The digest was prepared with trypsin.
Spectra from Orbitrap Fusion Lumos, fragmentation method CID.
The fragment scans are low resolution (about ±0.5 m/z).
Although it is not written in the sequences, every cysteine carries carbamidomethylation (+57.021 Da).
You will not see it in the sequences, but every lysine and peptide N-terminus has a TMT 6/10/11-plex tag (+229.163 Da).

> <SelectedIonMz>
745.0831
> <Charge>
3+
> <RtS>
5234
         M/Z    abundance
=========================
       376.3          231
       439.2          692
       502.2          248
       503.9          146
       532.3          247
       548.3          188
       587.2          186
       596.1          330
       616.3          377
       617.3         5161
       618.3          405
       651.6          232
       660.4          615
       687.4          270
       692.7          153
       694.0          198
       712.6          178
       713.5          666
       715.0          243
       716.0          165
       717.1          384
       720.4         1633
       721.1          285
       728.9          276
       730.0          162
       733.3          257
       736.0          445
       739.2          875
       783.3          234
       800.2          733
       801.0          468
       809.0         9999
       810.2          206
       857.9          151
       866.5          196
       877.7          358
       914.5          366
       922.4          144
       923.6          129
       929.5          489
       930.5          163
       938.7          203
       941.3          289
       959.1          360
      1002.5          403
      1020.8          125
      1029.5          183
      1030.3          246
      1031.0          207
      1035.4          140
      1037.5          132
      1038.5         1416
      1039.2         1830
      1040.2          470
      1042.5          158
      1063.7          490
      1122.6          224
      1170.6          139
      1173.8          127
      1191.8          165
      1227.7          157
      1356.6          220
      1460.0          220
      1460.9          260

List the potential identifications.
* SGGADPSLQQGEGSKK - 0.99

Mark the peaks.
376.3: y1 | 502.2: b4 | 532.3: y6++ | 617.3: b5 | 618.3: b5 M+1 | 660.4: y8++ | 717.1: y9++ | 739.2: prec-H2O+++ | 809.0: y11++ | 877.7: y4 | 914.5: b8 | 929.5: b15++ | 959.1: y15++ | 1042.5: b9 | 1063.7: y6 | 1170.6: b10 | 1356.6: b12